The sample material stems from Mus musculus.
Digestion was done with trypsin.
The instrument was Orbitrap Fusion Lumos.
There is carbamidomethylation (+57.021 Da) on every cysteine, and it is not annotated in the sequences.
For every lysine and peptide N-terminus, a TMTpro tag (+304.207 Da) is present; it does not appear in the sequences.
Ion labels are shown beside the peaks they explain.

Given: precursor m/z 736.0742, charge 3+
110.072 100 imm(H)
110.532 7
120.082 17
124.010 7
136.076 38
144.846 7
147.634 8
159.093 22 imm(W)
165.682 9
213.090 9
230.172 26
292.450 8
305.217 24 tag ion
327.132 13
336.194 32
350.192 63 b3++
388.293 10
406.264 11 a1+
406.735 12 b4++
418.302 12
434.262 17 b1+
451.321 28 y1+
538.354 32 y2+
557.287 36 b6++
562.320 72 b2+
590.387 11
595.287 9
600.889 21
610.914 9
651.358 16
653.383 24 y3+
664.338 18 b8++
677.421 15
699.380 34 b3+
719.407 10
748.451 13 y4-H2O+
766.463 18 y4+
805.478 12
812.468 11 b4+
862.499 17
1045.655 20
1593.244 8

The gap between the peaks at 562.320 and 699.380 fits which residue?
Observed difference: 137.060. Matching residue: histidine (H). Residue mass: 137.059.

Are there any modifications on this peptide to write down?
No modification to report.

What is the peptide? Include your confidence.
EQHLWDVDLLDSK
Estimated confidence: firm, 99%
Other contenders: none close

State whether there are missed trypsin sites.
No missed cleavages.

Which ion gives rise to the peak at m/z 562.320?
The m/z 562.320 peak is b2+, meaning the first 2 residues (EQ), charge 1+.

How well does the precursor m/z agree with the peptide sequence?
The calculated m/z comes out at 736.0715, for an error of +3.7 ppm.